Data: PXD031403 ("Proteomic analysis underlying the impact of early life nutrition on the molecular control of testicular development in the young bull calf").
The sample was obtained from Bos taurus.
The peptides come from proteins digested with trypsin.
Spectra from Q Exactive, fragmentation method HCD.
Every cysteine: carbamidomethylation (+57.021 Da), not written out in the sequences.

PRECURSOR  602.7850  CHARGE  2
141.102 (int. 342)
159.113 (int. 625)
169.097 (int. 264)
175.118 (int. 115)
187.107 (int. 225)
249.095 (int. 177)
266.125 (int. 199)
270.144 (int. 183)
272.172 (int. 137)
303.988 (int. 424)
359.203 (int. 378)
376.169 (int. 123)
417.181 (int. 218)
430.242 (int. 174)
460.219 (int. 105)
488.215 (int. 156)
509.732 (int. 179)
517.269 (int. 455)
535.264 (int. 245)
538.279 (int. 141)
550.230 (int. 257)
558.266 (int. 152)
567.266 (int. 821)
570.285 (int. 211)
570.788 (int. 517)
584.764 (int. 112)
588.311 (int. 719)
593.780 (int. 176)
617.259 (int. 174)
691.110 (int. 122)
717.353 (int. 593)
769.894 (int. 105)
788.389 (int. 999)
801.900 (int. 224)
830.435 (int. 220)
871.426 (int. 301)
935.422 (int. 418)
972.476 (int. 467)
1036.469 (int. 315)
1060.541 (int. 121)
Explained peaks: y1 +R 175.12, y3 +PS 359.20, y4 +A 430.24, y5 +S 517.27, y6 +A 588.31, y7 +E 717.35, y8 +A 788.39, y9 +M[+15.9949] 935.42, y10 +T 1036.47, y11++ +P 567.27, b2 +AP 169.10, b3 +T 270.14, b4 +M[+15.9949] 417.18, b5 +A 488.22, b6 +E 617.26, y9-CH4SO 871.43, y10-CH4SO 972.48, y10-H2O++ 509.73, y11-CH4SO++ 535.26, y11-H2O++ 558.27, a2 141.10, a5 460.22, parent-CH4SO++ 570.79, parent-H2O++ 593.78
Candidate sequences:
#1 APTM[+15.9949]AEASAPSR: high
Mods: oxidation on M4 | Elemental formula: C48H81N15O19S | Mass error: +0.0 ppm | Cleavages seen: 10 of 11 | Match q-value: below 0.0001 | Protein match: MAGE domain-containing protein (LOC789863, A0A3Q1MHK1) | Taxon: Bos taurus